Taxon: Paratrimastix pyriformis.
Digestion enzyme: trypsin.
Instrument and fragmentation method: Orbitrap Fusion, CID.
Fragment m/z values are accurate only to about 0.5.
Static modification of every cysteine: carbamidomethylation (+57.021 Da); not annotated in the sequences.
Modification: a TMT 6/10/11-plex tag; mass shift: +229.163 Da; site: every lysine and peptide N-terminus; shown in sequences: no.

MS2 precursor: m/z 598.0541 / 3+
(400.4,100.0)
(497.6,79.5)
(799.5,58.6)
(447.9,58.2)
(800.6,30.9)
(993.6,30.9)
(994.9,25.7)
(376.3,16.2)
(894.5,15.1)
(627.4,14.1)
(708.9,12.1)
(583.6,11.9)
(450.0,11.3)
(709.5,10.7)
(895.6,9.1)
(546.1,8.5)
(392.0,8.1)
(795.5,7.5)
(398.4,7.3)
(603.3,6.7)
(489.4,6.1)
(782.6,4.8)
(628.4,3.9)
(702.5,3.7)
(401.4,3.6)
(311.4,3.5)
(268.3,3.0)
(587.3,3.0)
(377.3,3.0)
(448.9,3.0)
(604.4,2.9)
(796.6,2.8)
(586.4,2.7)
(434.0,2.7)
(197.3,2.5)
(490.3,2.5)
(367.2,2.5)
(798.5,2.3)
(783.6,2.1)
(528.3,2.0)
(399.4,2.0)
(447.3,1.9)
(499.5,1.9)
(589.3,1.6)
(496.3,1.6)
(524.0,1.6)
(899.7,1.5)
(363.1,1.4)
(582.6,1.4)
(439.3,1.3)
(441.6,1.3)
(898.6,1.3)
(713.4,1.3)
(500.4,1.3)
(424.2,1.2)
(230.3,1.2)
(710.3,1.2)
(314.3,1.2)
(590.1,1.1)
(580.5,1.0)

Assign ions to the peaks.
376.3 → y1
489.4 → y2
603.3 → y3
702.5 → y4
799.5 → y5
400.4 → y5++
898.6 → y6
450.0 → y6++
583.6 → y9++
627.4 → b4
795.5 → b6
398.4 → b6++
894.5 → b7
447.9 → b7++
993.6 → b8
497.6 → b8++
546.1 → b9++
708.9 → b12++
782.6 → y5-NH3
377.3 → y1 isotope
490.3 → y2 isotope
604.4 → y3 isotope
628.4 → b4 isotope
783.6 → y5-NH3 isotope
796.6 → b6 isotope
800.6 → y5 isotope
895.6 → b7 isotope

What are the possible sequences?
LNAVPAVVPVNLK
Probability correct: 99%

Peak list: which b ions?
b4, b6, b7, b8, b9 and b12.

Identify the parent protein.
Narbonolide/10-deoxymethynolide synthase PikA1 (PAPYR_8948, A0ABQ8U9J5), residues 8311 to 8323.